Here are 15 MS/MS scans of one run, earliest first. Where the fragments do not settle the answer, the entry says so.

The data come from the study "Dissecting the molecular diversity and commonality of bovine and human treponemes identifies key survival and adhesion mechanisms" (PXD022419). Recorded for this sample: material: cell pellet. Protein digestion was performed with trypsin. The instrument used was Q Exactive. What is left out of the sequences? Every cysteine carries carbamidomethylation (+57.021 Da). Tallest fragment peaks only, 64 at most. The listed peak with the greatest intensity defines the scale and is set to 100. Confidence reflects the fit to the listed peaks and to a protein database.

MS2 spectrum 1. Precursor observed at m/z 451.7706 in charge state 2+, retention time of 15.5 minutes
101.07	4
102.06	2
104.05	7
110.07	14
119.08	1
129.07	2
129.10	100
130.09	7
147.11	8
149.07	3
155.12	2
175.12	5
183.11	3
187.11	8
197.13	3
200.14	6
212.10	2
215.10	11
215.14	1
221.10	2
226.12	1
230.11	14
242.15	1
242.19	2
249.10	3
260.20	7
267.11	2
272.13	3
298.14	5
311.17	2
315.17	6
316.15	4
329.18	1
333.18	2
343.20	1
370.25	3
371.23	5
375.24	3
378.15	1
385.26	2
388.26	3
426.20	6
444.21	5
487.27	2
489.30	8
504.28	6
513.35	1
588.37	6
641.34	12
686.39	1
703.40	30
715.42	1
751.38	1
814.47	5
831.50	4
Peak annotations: 147.11 y1 | 260.20 y2 | 388.26 y3 | 489.30 y4 | 588.37 y5 | 703.40 y6 | 831.50 y7 | 200.14 b2 | 315.17 b3 | 129.10 y1-H2O | 130.09 y1-NH3 | 242.19 y2-H2O | 370.25 y3-H2O | 371.23 y3-NH3 | 343.20 y6-H2O++ | 814.47 y7-NH3 | 183.11 b2-NH3 | 298.14 b3-NH3 | 311.17 internal-VTQ-H2O | 316.15 internal-DVT | 329.18 internal-VTQ | 444.21 internal-DVTQ | 101.07 Q immonium
Best hit: AKDVTQIK
P(correct): 0.99
Alternative assignments: n/a
Molecular formula: C39H71N11O13; Mass error: +3.7 ppm; Intensity explained: 64%

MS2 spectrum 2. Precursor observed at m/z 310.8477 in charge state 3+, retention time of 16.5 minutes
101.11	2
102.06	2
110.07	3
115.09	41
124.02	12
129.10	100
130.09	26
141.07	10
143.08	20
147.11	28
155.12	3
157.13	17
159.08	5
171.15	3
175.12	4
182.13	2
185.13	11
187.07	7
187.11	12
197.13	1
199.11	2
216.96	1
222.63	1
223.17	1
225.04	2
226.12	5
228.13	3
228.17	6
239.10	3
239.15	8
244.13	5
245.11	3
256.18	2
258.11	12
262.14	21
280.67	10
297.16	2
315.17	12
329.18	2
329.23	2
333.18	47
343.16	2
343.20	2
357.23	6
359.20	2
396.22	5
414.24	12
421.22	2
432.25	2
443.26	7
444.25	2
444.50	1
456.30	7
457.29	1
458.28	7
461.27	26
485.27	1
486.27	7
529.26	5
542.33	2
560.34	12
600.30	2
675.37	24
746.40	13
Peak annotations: 147.11 y1 | 262.14 y2 | 333.18 y3 | 461.27 y4 | 560.34 y5 | 280.67 y5++ | 675.37 y6 | 746.40 y7 | 185.13 b2 | 129.10 y1-H2O | 130.09 y1-NH3 | 244.13 y2-H2O | 245.11 y2-NH3 | 315.17 y3-H2O | 443.26 y4-H2O | 444.25 y4-NH3 | 222.63 y4-NH3++ | 542.33 y5-H2O | 329.18 y6-H2O++ | 157.13 a2 | 228.17 a3 | 115.09 internal-AA-CO | 143.08 internal-AA | 159.08 internal-AD-CO | 187.07 internal-AD | 258.11 internal-AAD | 414.24 internal-ADVK | 101.11 K immonium
Best hit: LAADVKADK
P(correct): 0.99
Alternative assignments: n/a
Molecular formula: C40H71N11O14; Mass error: +3.3 ppm; Intensity explained: 78%

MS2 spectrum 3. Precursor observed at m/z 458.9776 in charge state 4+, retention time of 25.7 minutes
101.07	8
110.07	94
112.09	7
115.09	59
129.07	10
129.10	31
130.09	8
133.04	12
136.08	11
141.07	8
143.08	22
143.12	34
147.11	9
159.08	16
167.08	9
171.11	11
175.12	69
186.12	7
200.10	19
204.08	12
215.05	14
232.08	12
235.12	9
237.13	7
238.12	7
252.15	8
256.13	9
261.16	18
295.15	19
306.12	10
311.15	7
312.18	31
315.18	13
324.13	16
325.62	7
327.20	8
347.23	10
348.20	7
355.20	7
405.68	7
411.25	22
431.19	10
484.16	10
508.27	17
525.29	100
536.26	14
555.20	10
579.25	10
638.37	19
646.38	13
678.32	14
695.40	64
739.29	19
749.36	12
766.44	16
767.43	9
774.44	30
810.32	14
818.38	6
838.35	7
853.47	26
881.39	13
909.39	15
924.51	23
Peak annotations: 175.12 y1 | 312.18 y2 | 411.25 y3 | 525.29 y4 | 638.37 y5 | 695.40 y6 | 348.20 y6++ | 766.44 y7 | 853.47 y8 | 924.51 y9 | 232.08 b2 | 555.20 b5 | 739.29 b7 | 810.32 b8 | 909.39 b9 | 295.15 y2-NH3 | 508.27 y4-NH3 | 204.08 a2 | 881.39 a9 | 101.07 internal-AG-CO | 129.07 internal-AG | 141.07 internal-SA-H2O | 143.12 internal-AV-CO | 159.08 internal-SA | 171.11 internal-AV | 235.12 internal-HP | 237.13 internal-VH | 238.12 internal-PSA-H2O | 256.13 internal-PSA | 306.12 internal-GEH-H2O | 324.13 internal-GEH | 327.20 internal-INV | 355.20 internal-PSAV | 484.16 internal-CGEH | 110.07 H immonium | 112.09 R-NH3 immonium | 133.04 C(cam) immonium
Best hit: ACGEHPSAVASAGINVHR
P(correct): 0.99
Alternative assignments: n/a
Molecular formula: C75H121N27O25S; Mass error: +3.6 ppm; Intensity explained: 67%
Apparently also in the isolation window: AAGAAEVSLK [z=2] - 143.08 b2 | 147.11 y1 | 200.10 b3 | 347.23 y3 | 646.38 y6 | 774.44 y8

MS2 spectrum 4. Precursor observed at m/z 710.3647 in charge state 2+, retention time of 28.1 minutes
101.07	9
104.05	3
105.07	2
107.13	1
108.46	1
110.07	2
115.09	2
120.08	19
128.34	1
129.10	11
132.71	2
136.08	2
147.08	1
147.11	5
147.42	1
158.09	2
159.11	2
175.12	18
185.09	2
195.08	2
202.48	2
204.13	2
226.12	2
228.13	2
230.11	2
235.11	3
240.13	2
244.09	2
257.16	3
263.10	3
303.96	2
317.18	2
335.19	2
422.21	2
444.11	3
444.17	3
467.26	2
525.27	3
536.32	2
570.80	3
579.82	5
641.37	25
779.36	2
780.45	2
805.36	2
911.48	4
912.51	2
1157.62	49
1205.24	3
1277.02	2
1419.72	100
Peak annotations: 175.12 y1 | 641.37 y6 | 1157.62 y10 | 263.10 b2 | 779.36 b6 | 158.09 y1-NH3 | 257.16 y2-NH3 | 780.45 y7-NH3 | 570.80 y10-NH3++ | 235.11 a2 | 1419.72 prec | 228.13 internal-QV | 230.11 internal-QT | 240.13 internal-PAA | 244.09 internal-DQ | 101.07 Q immonium | 104.05 M immonium | 120.08 F immonium
Best hit: FDQTMRPAAQVR
P(correct): 0.90
Alternative assignments: n/a
Molecular formula: C60H98N20O18S; Mass error: +4.2 ppm; Intensity explained: 75%

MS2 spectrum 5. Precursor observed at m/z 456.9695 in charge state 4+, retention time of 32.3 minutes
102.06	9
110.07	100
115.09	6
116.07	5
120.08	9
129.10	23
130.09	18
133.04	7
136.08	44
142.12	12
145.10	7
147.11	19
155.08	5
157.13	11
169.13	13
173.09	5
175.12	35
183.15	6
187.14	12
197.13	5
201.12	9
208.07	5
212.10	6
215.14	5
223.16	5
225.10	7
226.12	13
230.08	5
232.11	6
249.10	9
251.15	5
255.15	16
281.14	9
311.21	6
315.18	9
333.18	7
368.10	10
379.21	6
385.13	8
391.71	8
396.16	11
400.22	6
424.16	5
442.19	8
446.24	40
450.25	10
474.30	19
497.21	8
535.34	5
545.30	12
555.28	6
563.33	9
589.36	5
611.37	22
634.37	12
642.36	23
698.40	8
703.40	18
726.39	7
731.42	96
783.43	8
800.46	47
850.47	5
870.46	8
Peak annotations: 175.12 y1 | 474.30 y4 | 611.37 y5 | 870.46 y7 | 385.13 b3 | 133.04 a1 | 102.06 E immonium | 110.07 H immonium
Best hit: CSHIEDNVCVHSIVR
P(correct): 0.90
Alternative assignments: n/a
Molecular formula: C74H121N25O25S2; Mass error: +4.5 ppm; Intensity explained: 23%
Apparently also in the isolation window: AIQHLYPVSSPR [z=3] - 446.24 y4 | 450.25 b4 | 545.30 y5 | 563.33 b5 | 642.36 y6 | 726.39 b6

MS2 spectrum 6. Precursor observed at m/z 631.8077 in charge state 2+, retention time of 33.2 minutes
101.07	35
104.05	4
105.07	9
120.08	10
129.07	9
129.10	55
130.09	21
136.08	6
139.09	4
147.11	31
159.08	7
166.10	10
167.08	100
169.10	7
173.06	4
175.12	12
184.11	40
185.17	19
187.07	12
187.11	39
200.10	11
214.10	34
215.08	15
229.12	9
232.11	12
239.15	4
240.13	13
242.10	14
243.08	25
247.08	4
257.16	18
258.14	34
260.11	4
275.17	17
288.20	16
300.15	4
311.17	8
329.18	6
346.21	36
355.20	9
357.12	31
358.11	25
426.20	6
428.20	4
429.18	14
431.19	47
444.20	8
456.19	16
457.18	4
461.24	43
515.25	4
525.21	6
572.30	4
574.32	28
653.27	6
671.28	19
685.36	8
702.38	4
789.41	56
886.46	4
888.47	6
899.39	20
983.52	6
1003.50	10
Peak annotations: 147.11 y1 | 275.17 y2 | 346.21 y3 | 461.24 y4 | 574.32 y5 | 702.38 y6 | 789.41 y7 | 1003.50 y9 | 260.11 b2 | 129.10 y1-H2O | 130.09 y1-NH3 | 257.16 y2-H2O | 258.14 y2-NH3 | 329.18 y3-NH3 | 685.36 y6-NH3 | 242.10 b2-H2O | 243.08 b2-NH3 | 357.12 b3-H2O | 358.11 b3-NH3 | 456.19 b4-H2O | 457.18 b4-NH3 | 671.28 b6-H2O | 899.39 b8-H2O | 101.07 a1 | 232.11 a2 | 159.08 internal-DA-CO | 169.10 internal-VS-H2O | 187.07 internal-DA | 187.11 internal-VS | 200.10 internal-AQ | 229.12 internal-ID | 247.08 internal-MD | 300.15 internal-IDA | 104.05 M immonium
Best hit: QMDVSQIDAQK
P(correct): 0.99
Alternative assignments: n/a
Molecular formula: C51H87N15O20S; Mass error: +2.8 ppm; Intensity explained: 60%

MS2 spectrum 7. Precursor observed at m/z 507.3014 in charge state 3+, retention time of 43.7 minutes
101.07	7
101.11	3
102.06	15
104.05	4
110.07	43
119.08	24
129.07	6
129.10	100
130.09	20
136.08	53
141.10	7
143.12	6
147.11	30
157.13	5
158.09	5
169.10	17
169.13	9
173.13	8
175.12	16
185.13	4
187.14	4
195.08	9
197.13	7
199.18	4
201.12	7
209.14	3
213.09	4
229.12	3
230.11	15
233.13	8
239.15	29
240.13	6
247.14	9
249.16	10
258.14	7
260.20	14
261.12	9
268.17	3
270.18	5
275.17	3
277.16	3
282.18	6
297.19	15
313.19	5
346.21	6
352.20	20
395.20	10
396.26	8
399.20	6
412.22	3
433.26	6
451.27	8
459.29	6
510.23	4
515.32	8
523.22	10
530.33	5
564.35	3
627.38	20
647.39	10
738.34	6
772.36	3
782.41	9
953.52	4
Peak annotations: 147.11 y1 | 275.17 y2 | 346.21 y3 | 459.29 y4 | 530.33 y5 | 627.38 y6 | 352.20 b3 | 451.27 b4 | 564.35 b5 | 129.10 y1-H2O | 130.09 y1-NH3 | 258.14 y2-NH3 | 197.13 b2-H2O | 433.26 b4-H2O | 647.39 b6-H2O | 187.14 a2 | 282.18 internal-PAL | 313.19 internal-LAQ | 101.07 Q immonium | 101.11 K immonium | 102.06 E immonium | 110.07 H immonium
Best hit: TLHVLTVEPALAQK
P(correct): 0.99
Alternative assignments: n/a
Molecular formula: C69H118N18O20; Mass error: +3.5 ppm; Intensity explained: 46%

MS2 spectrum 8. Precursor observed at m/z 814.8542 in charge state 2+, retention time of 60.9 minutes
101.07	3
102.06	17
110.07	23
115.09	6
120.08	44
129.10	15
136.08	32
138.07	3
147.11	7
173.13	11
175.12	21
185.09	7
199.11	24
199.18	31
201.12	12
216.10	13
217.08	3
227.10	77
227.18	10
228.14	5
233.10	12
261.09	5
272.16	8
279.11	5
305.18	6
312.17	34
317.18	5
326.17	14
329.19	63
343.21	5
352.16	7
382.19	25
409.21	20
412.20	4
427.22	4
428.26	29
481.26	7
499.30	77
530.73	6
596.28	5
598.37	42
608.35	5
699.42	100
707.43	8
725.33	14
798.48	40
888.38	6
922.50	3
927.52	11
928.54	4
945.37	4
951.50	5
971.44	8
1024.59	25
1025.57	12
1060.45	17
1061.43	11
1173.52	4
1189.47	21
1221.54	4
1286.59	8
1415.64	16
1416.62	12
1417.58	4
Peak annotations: 147.11 y1 | 305.18 y3 | 971.44 y9 | 1221.54 y11 | 261.09 b2 | 945.37 b8 | 129.10 y1-H2O | 201.12 y2-NH3 | 102.06 a1 | 233.10 a2 | 120.08 F immonium | 136.08 Y immonium
Best hit: EMFSYADTFTMSAK
P(correct): 0.90
Alternative assignments: n/a
Molecular formula: C72H105N15O24S2; Mass error: +2.5 ppm; Intensity explained: 15%
Apparently also in the isolation window: ILPFHVDEYGDEPEVTVAVPGR [z=3] - 175.12 y1 | 227.18 b2 | 329.19 y3 | 428.26 y4 | 499.30 y5 | 598.37 y6 | 608.35 b5 | 699.42 y7 | 707.43 b6 | 798.48 y8 | 951.50 b8 | 1024.59 y10 | 1415.64 b12

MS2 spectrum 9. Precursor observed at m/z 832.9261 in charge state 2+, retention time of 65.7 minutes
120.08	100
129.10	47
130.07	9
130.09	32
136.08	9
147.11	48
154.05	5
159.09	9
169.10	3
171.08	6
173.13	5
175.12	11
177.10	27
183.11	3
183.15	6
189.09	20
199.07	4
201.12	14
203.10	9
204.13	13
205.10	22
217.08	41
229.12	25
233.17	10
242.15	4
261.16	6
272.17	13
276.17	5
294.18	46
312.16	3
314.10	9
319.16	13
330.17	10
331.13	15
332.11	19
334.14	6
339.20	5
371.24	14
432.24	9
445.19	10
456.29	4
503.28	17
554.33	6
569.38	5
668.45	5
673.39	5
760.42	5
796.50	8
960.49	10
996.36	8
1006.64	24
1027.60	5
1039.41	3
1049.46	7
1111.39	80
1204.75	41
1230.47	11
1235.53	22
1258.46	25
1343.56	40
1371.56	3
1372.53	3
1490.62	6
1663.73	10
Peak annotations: 147.11 y1 | 204.13 y2 | 319.16 y3 | 432.24 y4 | 503.28 y5 | 673.39 y7 | 760.42 y8 | 960.49 y10 | 229.12 b2 | 330.17 b3 | 445.19 b4 | 129.10 y1-H2O | 130.09 y1-NH3 | 312.16 b3-H2O | 201.12 a2 | 242.15 internal-GIA | 314.10 internal-DTD-H2O | 332.11 internal-DTD | 120.08 F immonium
Best hit: IDTDLFAESGIALDGK
P(correct): 0.99
Alternative assignments: n/a
Molecular formula: C73H117N17O27; Mass error: +4.3 ppm; Intensity explained: 38%

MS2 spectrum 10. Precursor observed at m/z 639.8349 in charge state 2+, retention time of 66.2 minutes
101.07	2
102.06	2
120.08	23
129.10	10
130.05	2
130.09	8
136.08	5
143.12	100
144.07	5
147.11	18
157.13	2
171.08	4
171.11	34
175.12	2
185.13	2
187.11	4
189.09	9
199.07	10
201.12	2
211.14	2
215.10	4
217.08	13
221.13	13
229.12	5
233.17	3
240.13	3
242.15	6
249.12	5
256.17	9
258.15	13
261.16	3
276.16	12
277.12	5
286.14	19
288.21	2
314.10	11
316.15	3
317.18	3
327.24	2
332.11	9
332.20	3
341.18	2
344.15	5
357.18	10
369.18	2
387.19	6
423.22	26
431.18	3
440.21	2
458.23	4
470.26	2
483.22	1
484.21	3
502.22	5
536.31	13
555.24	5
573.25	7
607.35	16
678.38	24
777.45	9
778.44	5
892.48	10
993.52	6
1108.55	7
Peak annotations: 147.11 y1 | 276.16 y2 | 423.22 y3 | 536.31 y4 | 607.35 y5 | 678.38 y6 | 777.45 y7 | 892.48 y8 | 993.52 y9 | 1108.55 y10 | 171.11 b2 | 286.14 b3 | 387.19 b4 | 502.22 b5 | 129.10 y1-H2O | 130.09 y1-NH3 | 369.18 b4-H2O | 484.21 b5-H2O | 143.12 a2 | 258.15 a3 | 157.13 internal-AL-CO | 185.13 internal-AL | 187.11 internal-DV-CO | 189.09 internal-DT-CO | 199.07 internal-DT-H2O | 201.12 internal-LD-CO | 215.10 internal-DV | 217.08 internal-DT | 229.12 internal-LD | 233.17 internal-LF-CO | 242.15 internal-VAA | 249.12 internal-FE-CO | 256.17 internal-AAL | 261.16 internal-LF | 277.12 internal-FE | 314.10 internal-DTD-H2O | 316.15 internal-TDV | 332.11 internal-DTD | 332.20 internal-ALF | 357.18 internal-DVAA | 431.18 internal-DTDV | 102.06 E immonium | 120.08 F immonium
Best hit: GLDTDVAALFEK
P(correct): 0.99
Alternative assignments: n/a
Molecular formula: C57H91N13O20; Mass error: +3.8 ppm; Intensity explained: 86%

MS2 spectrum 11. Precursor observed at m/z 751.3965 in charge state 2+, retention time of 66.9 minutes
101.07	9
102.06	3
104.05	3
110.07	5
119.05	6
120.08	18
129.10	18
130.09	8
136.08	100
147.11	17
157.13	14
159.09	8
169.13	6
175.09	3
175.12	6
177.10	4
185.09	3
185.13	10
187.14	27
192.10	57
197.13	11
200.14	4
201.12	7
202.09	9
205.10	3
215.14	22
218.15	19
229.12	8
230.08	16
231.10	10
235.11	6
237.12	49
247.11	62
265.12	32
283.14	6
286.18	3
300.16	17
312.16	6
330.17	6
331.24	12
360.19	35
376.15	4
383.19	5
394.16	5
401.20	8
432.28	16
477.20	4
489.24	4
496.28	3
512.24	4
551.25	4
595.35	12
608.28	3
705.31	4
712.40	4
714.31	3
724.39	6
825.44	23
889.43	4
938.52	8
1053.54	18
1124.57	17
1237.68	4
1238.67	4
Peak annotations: 147.11 y1 | 218.15 y2 | 331.24 y3 | 432.28 y4 | 595.35 y5 | 724.39 y6 | 825.44 y7 | 938.52 y8 | 1053.54 y9 | 1124.57 y10 | 1237.68 y11 | 265.12 b2 | 129.10 y1-H2O | 130.09 y1-NH3 | 200.14 y2-H2O | 201.12 y2-NH3 | 247.11 b2-H2O | 360.19 b3-H2O | 889.43 b8-H2O | 237.12 a2 | 157.13 internal-LA-CO | 185.13 internal-LA | 187.14 internal-TL-CO | 197.13 internal-TL-H2O | 215.14 internal-TL | 229.12 internal-DL | 231.10 internal-TE | 286.18 internal-TLA | 300.16 internal-LAD | 312.16 internal-DLT-H2O | 330.17 internal-DLT | 376.15 internal-TEY-H2O | 394.16 internal-TEY | 401.20 internal-TLAD | 102.06 E immonium | 136.08 Y immonium
Best hit: YTLADLTEYTLAK
P(correct): 0.99
Alternative assignments: n/a
Molecular formula: C69H108N14O23; Mass error: +4.8 ppm; Intensity explained: 75%

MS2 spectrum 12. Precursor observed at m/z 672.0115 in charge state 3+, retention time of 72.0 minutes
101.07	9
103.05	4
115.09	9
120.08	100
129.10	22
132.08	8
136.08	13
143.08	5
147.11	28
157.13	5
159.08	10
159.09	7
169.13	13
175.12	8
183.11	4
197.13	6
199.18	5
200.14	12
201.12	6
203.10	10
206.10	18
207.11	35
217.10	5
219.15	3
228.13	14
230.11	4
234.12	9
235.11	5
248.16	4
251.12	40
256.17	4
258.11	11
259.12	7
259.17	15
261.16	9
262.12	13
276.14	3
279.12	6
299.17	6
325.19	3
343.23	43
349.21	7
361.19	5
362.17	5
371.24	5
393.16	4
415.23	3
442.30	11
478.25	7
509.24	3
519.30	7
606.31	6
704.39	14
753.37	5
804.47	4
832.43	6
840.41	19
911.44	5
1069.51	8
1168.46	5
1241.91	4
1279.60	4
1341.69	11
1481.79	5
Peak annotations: 147.11 y1 | 248.16 y2 | 349.21 y3 | 478.25 y4 | 606.31 y5 | 753.37 y6 | 840.41 y7 | 911.44 y8 | 1069.51 y10 | 143.08 b2 | 256.17 b3 | 832.43 b8 | 129.10 y1-H2O | 115.09 a2 | 230.11 internal-SAA | 299.17 internal-ALN | 101.07 Q immonium | 120.08 F immonium
Best hit: AALNIDSFISAASFQETTK
P(correct): 0.99
Alternative assignments: n/a
Molecular formula: C89H140N22O31; Mass error: +3.6 ppm; Intensity explained: 36%

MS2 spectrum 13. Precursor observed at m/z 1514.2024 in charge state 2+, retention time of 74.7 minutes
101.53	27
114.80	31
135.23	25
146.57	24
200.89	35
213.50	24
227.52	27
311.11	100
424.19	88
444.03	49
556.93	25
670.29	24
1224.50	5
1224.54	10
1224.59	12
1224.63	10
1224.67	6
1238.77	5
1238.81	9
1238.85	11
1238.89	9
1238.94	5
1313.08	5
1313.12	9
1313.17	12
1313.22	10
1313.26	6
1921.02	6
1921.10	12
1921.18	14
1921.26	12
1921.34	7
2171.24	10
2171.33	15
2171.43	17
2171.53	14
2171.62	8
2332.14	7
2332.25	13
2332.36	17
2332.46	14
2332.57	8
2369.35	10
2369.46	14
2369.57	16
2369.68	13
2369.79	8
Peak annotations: 1224.59 y11 | 311.11 b2 | 424.19 b3
Best hit: M[Oxidation]YLAGYYPTSSPEDVLENTGFDLDVSK
P(correct): 0.60
Alternative assignments: another sequence or form - 0.40

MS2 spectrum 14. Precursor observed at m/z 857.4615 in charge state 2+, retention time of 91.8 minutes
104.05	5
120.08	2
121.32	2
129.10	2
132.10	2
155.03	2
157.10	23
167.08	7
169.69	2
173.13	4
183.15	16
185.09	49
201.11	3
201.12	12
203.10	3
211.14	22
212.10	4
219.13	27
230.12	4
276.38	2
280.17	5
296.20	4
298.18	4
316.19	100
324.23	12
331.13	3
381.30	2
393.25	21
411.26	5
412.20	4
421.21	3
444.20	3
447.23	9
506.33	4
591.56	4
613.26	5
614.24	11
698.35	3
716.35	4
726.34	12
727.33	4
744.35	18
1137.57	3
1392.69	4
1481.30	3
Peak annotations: 132.10 y1 | 219.13 y2 | 316.19 y3 | 447.23 y4 | 230.12 b2 | 744.35 b8 | 201.12 y2-H2O | 298.18 y3-H2O | 212.10 b2-H2O | 613.26 b7-H2O | 614.24 b7-NH3 | 726.34 b8-H2O | 727.33 b8-NH3 | 1137.57 b12-NH3 | 157.10 internal-PS-CO | 167.08 internal-PS-H2O | 183.15 internal-LP-CO | 185.09 internal-PS | 211.14 internal-LP | 324.23 internal-LPL | 331.13 internal-DSAG | 411.26 internal-PLLS | 104.05 M immonium
Best hit: QTADSAGLPLLSIMPSI
P(correct): 0.90
Alternative assignments: n/a
Molecular formula: C75H128N18O25S; Mass error: +3.8 ppm; Intensity explained: 81%

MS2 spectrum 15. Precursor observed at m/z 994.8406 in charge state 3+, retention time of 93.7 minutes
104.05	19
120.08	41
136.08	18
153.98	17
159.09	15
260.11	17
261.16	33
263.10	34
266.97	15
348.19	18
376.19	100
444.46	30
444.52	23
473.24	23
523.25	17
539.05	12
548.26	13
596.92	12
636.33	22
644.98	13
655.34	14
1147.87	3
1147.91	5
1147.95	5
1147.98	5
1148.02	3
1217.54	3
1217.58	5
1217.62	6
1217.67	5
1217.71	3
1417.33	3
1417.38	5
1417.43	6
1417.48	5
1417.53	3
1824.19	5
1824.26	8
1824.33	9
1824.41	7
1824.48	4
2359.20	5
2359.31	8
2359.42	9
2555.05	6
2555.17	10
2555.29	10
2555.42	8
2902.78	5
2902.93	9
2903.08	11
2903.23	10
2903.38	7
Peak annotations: 261.16 y3 | 523.25 y5 | 636.33 y6 | 263.10 b2 | 376.19 b3 | 348.19 a3 | 473.24 internal-PFLD | 120.08 F immonium
Best hit: FDIIPFLDSIGPASTACGAVNTVLFDGGK
P(correct): 0.60
Alternative assignments: another sequence or form - 0.40